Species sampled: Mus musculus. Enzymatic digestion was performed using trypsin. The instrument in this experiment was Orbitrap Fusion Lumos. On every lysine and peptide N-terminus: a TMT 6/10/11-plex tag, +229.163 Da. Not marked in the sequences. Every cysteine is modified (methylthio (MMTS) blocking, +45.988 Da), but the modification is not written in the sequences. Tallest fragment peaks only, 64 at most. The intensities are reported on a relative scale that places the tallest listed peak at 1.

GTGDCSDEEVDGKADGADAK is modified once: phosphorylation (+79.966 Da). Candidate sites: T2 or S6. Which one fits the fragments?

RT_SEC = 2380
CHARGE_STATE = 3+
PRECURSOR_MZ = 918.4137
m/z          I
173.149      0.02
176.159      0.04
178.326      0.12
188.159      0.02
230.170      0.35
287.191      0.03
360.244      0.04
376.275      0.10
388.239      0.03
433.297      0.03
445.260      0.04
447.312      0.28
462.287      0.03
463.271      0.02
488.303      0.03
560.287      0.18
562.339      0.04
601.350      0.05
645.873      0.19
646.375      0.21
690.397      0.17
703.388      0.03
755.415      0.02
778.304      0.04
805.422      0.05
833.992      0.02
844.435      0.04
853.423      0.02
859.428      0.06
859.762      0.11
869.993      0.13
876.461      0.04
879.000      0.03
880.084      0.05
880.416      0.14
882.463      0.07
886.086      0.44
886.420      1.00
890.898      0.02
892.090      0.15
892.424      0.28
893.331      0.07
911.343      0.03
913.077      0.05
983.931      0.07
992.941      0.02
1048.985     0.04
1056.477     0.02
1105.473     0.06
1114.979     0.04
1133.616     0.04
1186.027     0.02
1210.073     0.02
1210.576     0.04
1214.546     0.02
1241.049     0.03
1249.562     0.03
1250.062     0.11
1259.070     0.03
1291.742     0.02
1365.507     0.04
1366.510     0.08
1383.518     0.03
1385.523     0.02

Placement on S6 fits b2 at 388.239, b3 at 445.260 and b4 at 560.287; placement on T2 does not. Position of the modification: S6. Written out: GTGDCS[Phospho]DEEVDGKADGADAK.

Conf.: 0.99
Fragment assignments:
230.170: intact tag
287.191: b1
360.244: a2
376.275: y1
388.239: b2
445.260: b3
447.312: y2
560.287: b4
562.339: y3
601.350: internal DGKA
645.873: y9++
646.375: y9++ M+1
690.397: y5
703.388: y10++
778.304: b6-H3PO4
805.422: y6
859.428: y7-NH3
876.461: y7
893.331: b7-H3PO4
1365.507: b11-H3PO4